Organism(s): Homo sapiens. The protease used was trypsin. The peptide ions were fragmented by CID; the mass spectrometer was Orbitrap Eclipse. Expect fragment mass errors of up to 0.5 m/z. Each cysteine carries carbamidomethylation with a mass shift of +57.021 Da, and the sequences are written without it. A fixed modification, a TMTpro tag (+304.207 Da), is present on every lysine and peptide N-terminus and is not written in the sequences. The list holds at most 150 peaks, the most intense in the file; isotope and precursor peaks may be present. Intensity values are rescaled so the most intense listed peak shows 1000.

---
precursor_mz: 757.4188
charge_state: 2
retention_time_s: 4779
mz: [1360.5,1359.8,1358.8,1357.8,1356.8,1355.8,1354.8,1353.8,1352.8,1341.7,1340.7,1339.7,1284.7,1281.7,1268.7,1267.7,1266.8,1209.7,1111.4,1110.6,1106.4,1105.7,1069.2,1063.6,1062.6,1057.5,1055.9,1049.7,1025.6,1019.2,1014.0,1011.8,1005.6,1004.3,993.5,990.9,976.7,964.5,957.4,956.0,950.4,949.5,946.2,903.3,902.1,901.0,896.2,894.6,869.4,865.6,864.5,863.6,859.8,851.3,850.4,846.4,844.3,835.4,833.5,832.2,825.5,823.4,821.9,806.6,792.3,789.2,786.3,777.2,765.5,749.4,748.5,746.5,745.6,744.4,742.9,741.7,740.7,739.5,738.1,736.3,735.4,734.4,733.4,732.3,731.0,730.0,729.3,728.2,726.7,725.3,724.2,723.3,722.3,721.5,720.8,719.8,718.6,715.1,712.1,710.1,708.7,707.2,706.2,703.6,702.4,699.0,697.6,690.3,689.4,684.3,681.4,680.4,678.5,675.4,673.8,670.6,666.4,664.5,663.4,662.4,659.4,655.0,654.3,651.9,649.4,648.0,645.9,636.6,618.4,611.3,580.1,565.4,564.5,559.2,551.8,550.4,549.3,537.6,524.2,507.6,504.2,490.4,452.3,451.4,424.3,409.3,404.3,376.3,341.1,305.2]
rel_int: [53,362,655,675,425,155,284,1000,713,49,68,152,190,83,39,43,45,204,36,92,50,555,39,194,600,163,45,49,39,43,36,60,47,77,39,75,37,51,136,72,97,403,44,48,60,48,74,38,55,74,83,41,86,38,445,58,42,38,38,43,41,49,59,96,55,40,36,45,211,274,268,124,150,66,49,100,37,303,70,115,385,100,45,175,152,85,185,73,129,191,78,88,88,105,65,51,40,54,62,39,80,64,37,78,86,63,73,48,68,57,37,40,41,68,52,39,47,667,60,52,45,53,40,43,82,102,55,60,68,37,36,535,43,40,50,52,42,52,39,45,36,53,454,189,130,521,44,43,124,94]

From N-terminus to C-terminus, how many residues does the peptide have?
10 residues long.

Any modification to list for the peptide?
No, there is none to report.

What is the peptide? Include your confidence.
FLVTPQDYAR 0.99

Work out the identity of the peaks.
y3: 409.3
a1: 424.3
b1: 452.3
y4: 524.2
b2: 565.4
a3: 636.6
b3: 664.5
precursor-H2O^2: 748.5
y6: 749.4
b4: 765.5
y7: 850.4
y7 isotope: 851.3
y8: 949.5
y8 isotope: 950.4
y9: 1062.6
y9 isotope: 1063.6
b7: 1105.7
b9: 1339.7
b9 isotope: 1340.7

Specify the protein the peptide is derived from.
Centrosomal AT-AC splicing factor (CENATAC, Q86UT8), residues 119 to 128.

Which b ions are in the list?
b1, b2, b3, b4, b7 and b9.

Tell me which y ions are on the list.
y3, y4, y6, y7, y8 and y9.